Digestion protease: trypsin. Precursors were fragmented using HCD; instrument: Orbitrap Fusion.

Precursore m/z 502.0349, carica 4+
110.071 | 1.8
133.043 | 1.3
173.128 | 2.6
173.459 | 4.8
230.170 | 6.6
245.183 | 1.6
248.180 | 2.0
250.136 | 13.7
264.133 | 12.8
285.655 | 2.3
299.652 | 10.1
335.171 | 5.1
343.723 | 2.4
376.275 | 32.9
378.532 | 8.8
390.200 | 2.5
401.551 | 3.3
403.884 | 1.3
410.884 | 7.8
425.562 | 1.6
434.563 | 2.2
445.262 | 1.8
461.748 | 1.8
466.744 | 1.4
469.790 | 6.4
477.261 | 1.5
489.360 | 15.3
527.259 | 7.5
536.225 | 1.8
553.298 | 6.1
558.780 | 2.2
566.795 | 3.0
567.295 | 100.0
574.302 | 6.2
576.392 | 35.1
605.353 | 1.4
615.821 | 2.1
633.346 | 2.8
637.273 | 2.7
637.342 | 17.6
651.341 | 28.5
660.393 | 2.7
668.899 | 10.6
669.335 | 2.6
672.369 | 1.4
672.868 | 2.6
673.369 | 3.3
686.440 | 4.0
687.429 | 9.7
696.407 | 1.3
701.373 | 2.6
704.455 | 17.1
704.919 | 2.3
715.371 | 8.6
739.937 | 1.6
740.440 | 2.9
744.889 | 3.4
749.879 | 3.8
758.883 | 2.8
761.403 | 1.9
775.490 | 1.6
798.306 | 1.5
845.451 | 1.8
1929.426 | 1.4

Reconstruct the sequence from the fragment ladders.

Taking the precursor at m/z 502.0349 with its charge of 4+, we get a neutral mass of 2004.110 Da.

The y ladder begins at 19.018 (water plus a proton) and is read from the C-terminus:
y1 376.275: +357.257 = K(+229.16)
y2 489.360: +113.085 = L/I
y3 576.392: +87.032 = S
y4 704.455: +128.063 = Q
y5 775.490: +71.035 = A
Gap between the last y ion and the whole peptide (MH+): 1229.63 = a gap, left open

Stepping through the b ions from the N-terminus, beginning from a proton (1.007):
b1 390.200: +389.193 = C(+57.02) with the terminal +229.16
b2 527.259: +137.059 = H
b4 669.335: +142.076 = possibly A + A

Given the precursor mass, the b ion at 669.335 and the y ion at 775.490 break bonds that are 561.30 apart: a gap, left open

The steps fix (tmt)-C(cam)H(142.076 Da)(561.30 Da)AQSLK(tmt), where a mass stands for residues that they leave open. I and L are not distinguished.

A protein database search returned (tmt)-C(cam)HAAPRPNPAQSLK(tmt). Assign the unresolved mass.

The gap of 142.076 is AA, calculated 142.074.
The gap of 561.30 is PRPNP, calculated 561.302.
Whole peptide: calculated 2004.109 Da, measured 2004.110.

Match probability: 99%
Ion assignments: [(110.071, "Imm-H"), (133.043, "Imm-C(cam)"), (230.170, "tag ion"), (245.183, "y2++"), (264.133, "b2++"), (299.652, "b3++"), (335.171, "b4++"), (343.723, "y4-H2O++"), (376.275, "y1"), (378.532, "b8+++"), (390.200, "b1"), (410.884, "b9+++"), (434.563, "b10+++"), (461.748, "b6++"), (489.360, "y2"), (527.259, "b2"), (558.780, "b8-NH3++"), (567.295, "b8++"), (576.392, "y3"), (615.821, "b9++"), (633.346, "int PRPNPA"), (651.341, "b10++"), (668.899, "y10++"), (669.335, "b4"), (686.440, "y4-H2O"), (687.429, "y4-NH3"), (704.455, "y4"), (715.371, "b11++"), (739.937, "y12++"), (749.879, "b12-H2O++"), (758.883, "b12++"), (775.490, "y5")]